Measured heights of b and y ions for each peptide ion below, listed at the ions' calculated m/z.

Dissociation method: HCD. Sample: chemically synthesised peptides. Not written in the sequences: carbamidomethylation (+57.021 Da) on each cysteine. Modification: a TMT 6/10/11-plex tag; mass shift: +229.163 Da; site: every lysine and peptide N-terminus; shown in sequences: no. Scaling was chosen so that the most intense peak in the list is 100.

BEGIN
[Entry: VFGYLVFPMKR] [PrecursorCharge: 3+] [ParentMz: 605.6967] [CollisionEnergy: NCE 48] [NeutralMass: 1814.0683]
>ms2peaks
696.392:100 b4
533.328:88 b3
329.239:55 b1
175.119:52 y1
809.476:44 b5
760.470:31 y4
476.307:26 b2
908.544:20 b6
907.539:14 y5
380.739:11 y4 2+
1006.607:10 y6
454.273:8 y5 2+
743.926:6 y10 2+
670.392:5 y9 2+
1119.691:5 y7
663.417:4 y3
1339.776:4 y9
560.349:3 y7 2+
820.986:3 b10 2+
1055.613:3 b7
1486.844:3 y10
266.692:2 y2 2+
503.807:2 y6 2+
641.881:2 y8 2+
END

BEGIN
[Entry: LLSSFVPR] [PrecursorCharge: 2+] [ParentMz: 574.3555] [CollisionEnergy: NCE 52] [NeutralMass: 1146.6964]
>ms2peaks
343.254:100 b1
175.119:83 y1
272.172:72 y2
543.370:63 b3
456.338:52 b2
630.402:49 b4
371.240:8 y3
692.373:6 y6
777.471:5 b5
518.309:4 y4
605.341:4 y5
303.174:3 y5 2+
805.457:3 y7
END

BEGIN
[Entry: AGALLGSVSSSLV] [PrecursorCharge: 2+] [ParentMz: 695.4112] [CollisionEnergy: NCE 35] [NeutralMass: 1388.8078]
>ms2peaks
799.488:100 b7
542.350:72 b4
655.434:57 b5
712.456:43 b6
898.556:25 b8
231.170:21 y2
985.588:16 b9
429.266:14 b3
1159.652:7 b11
301.207:5 b1
1072.620:4 b10
118.086:2 y1
318.202:2 y3
358.229:2 b2
END

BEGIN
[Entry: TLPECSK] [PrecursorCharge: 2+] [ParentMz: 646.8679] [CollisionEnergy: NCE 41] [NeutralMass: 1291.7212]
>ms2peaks
849.434:100 y5
331.218:85 b1
444.302:48 b2
623.338:29 y3
962.518:18 y6
376.276:17 y1
463.308:16 y2
752.381:10 y4
670.397:8 b4
425.221:7 y5 2+
830.428:4 b5
917.460:2 b6
END

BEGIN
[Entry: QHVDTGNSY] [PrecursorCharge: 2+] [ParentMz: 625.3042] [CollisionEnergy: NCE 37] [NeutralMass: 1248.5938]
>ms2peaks
495.288:100 b2
355.195:62 b4 2+
709.383:52 b4
594.356:36 b3
182.081:33 y1
358.229:32 b1
269.113:22 y2
434.230:22 b6 2+
405.719:16 b5 2+
867.452:16 b6
981.495:13 b7
491.251:12 b7 2+
810.431:11 b5
END

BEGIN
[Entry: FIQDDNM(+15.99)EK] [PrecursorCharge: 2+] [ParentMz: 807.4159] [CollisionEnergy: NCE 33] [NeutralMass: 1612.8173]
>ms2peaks
377.239:100 b1
848.435:63 b5
490.323:59 b2
733.408:57 b4
376.276:49 y1
766.397:44 y4
618.381:26 b3
505.318:19 y2
962.478:13 b6
881.424:12 y5
1124.509:8 y7
996.451:7 y6
1237.593:5 y8
652.354:3 y3
END

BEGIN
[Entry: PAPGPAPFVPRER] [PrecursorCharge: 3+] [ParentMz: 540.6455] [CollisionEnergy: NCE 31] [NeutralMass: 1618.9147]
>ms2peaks
552.334:100 b4
720.424:81 b6
450.756:70 y7 2+
611.838:61 y11 2+
557.315:38 y4
900.505:38 y7
398.260:37 b2
175.119:36 y1
723.409:36 b12 2+
964.545:14 b8
279.161:12 y4 2+
647.357:11 y12 2+
803.452:10 y6
534.801:7 y9 2+
656.384:7 y5
328.696:6 y5 2+
563.312:5 y10 2+
658.887:5 b11 2+
971.542:5 y8
1063.614:4 b9
304.162:3 y2
495.313:2 b3
649.387:2 b5
1068.595:2 y9
1125.616:1 y10
END

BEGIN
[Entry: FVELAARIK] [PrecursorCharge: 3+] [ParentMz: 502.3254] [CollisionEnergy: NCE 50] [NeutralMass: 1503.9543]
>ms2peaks
605.350:100 b3
376.276:76 y1
377.239:62 b1
476.307:49 b2
489.360:31 y2
718.434:29 b4
789.471:13 b5
860.508:7 b6
450.813:6 y6 2+
1029.662:4 y7
508.808:3 b7 2+
900.619:3 y6
1128.730:3 y8
END

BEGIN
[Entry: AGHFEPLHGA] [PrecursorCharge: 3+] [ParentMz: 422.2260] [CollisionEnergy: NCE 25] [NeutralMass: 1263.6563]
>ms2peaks
495.288:100 b3
386.203:81 b5 2+
434.729:73 b6 2+
491.271:67 b7 2+
494.272:64 y5
248.147:54 b3 2+
120.081:43 imm F
284.135:38 y3
321.682:34 b4 2+
358.229:23 b2
147.076:21 y2
771.399:21 b5
623.315:14 y6
770.383:11 y7
247.640:8 y5 2+
559.801:8 b8 2+
385.695:6 y7 2+
981.536:6 b7
397.219:4 y4
642.356:4 b4
454.225:2 y8 2+
END

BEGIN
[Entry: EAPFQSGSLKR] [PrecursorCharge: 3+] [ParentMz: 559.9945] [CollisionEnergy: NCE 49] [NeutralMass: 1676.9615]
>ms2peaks
430.250:100 b2
359.213:62 b1
175.119:28 y1
527.303:11 b3
674.371:11 b4
624.867:7 y9 2+
876.546:5 y6
660.385:3 y10 2+
502.806:2 y7 2+
576.340:2 y8 2+
789.514:2 y5
802.430:2 b5
1004.605:2 y7
1151.673:2 y8
1248.726:2 y9
438.777:1 y6 2+
1033.515:1 b8
1146.599:1 b9
END

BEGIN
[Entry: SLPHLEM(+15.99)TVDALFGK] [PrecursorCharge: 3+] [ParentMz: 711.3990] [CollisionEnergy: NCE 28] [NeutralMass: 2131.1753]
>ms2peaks
720.374:100 b11 2+
580.366:84 y3
684.855:71 b10 2+
433.297:63 y2
776.916:49 b12 2+
693.450:34 y4
879.514:30 y6
577.807:27 b8 2+
627.342:26 b9 2+
527.284:25 b7 2+
453.766:24 b6 2+
764.487:19 y5
332.703:16 b4 2+
850.450:13 b13 2+
376.276:11 y1
664.398:11 b4
389.245:8 b5 2+
613.836:8 y9 2+
430.286:7 b2
978.582:6 y7
1079.630:4 y8
878.961:3 b14 2+
906.525:3 b6
851.955:2 y13 2+
1226.665:2 y9
1355.708:1 y10
END

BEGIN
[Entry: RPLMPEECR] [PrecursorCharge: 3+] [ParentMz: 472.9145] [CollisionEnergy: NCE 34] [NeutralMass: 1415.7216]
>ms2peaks
690.288:100 y5
541.797:99 b7 2+
335.150:75 y2
477.276:64 b6 2+
345.647:49 y5 2+
175.119:37 y1
364.228:29 b4 2+
464.192:21 y3
621.812:20 b8 2+
593.235:15 y4
193.639:11 b1 2+
298.708:10 b3 2+
821.328:9 y6
412.754:8 b5 2+
1031.465:8 y8
727.449:7 b4
386.271:5 b1
596.408:5 b3
END